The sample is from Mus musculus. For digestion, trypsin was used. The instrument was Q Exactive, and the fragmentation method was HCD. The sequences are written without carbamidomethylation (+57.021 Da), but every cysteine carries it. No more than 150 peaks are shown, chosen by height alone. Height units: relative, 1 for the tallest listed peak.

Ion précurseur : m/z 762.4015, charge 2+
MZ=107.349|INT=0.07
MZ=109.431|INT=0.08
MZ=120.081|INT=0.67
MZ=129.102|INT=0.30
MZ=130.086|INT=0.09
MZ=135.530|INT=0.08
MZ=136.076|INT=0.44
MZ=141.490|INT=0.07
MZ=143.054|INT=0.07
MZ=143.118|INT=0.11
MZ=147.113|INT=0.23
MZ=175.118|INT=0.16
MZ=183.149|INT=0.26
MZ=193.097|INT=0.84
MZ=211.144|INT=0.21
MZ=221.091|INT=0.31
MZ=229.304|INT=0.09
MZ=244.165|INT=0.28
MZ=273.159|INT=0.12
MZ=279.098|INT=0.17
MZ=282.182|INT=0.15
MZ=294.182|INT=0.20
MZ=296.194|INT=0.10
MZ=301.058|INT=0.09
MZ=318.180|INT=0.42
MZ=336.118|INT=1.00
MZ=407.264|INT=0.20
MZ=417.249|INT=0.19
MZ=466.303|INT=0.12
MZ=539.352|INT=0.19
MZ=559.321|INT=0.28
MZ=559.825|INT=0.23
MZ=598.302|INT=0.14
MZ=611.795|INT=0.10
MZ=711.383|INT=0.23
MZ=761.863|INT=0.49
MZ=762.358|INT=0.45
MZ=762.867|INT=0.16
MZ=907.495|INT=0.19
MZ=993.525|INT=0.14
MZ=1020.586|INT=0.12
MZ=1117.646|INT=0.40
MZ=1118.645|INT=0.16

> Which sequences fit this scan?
{"GYDAPLCNLILFK": "secure, 99%"}

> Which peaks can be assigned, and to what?
y1 at 147.113; y2 at 294.182; y3 at 407.264; y7 at 907.495; y8 at 1020.586; y9 at 1117.646; y9²⁺ at 559.321; b2 at 221.091; b3 at 336.118; y1-H2O at 129.102; y1-NH3 at 130.086; a2 at 193.097; int PL-CO at 183.149; int PL at 211.144; int YD at 279.098; int APL at 282.182; int PLCNL at 598.302; int PLCNLI at 711.383; imm F at 120.081; imm Y at 136.076; y9²⁺ isotope at 559.825; y9 isotope at 1118.645